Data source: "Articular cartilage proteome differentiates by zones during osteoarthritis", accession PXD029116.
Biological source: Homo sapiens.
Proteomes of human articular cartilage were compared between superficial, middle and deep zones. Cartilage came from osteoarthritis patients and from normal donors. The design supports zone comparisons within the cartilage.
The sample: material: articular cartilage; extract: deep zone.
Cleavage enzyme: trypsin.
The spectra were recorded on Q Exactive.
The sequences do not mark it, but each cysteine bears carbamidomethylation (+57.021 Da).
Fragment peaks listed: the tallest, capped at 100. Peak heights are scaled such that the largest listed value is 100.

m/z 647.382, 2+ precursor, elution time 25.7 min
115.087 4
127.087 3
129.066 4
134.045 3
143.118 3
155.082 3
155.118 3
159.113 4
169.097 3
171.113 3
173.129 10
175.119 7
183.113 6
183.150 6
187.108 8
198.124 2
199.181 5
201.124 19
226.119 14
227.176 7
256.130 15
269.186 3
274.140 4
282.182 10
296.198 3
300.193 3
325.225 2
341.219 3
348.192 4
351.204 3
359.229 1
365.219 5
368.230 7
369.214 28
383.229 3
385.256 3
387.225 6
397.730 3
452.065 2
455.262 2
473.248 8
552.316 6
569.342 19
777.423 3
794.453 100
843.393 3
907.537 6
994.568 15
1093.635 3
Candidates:
* LSVSIPQPSPLR | almost certain, 99%
Modified residues: none
Molecular formula: C58H100N16O17
Calculated mass: 1292.7452 Da
Bonds covered: 7 of 11
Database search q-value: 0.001
Measured neutral mass: 1292.749 Da
Specificity: one end was not made by the enzyme
Order not shown by the fragments: L1-S2, P6-Q7, P8-S9, P10-L11
Peaks accounted for: 159.11 internal SV-CO, 169.10 internal SV-H2O, 173.13 a2, 175.12 y1, 183.11 b2-H2O, 187.11 internal SV, 198.12 internal PQ-CO, 201.12 b2, 226.12 internal PQ, 256.13 internal SVS-H2O, 274.14 internal SVS, 282.18 b3-H2O, 300.19 b3, 359.23 a4, 368.23 y3-NH3, 369.21 b4-H2O, 385.26 y3, 387.23 b4, 397.73 y7²⁺, 455.26 y4-NH3, 552.32 y5-NH3, 569.34 y5, 777.42 y7-NH3, 794.45 y7, 907.54 y8, 994.57 y9, 1093.64 y10